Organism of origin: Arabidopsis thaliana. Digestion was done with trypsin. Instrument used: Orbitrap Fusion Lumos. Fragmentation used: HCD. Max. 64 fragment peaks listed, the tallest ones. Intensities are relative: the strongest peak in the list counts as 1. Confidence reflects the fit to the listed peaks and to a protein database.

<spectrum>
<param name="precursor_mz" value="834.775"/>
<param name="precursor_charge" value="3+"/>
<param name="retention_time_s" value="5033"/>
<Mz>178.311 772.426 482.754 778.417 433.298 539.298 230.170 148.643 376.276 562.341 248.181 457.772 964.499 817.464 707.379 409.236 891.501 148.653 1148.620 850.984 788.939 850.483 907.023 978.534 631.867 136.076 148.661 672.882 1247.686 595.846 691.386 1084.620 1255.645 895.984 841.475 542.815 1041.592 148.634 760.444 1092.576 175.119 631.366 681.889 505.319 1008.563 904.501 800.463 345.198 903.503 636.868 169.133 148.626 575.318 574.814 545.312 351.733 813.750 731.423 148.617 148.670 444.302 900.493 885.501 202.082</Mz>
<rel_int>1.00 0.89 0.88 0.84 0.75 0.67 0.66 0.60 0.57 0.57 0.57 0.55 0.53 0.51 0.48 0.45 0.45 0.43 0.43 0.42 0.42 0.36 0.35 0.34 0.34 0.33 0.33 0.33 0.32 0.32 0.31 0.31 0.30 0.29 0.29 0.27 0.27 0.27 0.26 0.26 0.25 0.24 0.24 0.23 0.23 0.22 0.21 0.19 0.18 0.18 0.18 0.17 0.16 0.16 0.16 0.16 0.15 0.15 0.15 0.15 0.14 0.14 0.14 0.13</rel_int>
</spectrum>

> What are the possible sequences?
(+229.16)-TISTQGM(+15.99)LAVYNSLSEEGK(+229.16) (99%)

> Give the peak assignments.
[(136.076, "immonium Y"), (230.170, "tag ion"), (376.276, "y1"), (433.298, "y2"), (444.302, "b2"), (545.312, "y3-NH3"), (562.341, "y3"), (691.386, "y4"), (760.444, "b5"), (778.417, "y5"), (817.464, "b6"), (891.501, "y6"), (964.499, "b7"), (978.534, "y7"), (1084.620, "b9-CH4SO"), (1092.576, "y8"), (1148.620, "b9"), (1247.686, "b10"), (1255.645, "y9")]

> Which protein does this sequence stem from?
Ketol-acid reductoisomerase, chloroplastic (At3g58610, Q05758), residues 357 to 375.

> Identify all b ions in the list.
b2, b5, b6, b7, b9 and b10.

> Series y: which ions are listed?
y1, y2, y3, y4, y5, y6, y7, y8 and y9.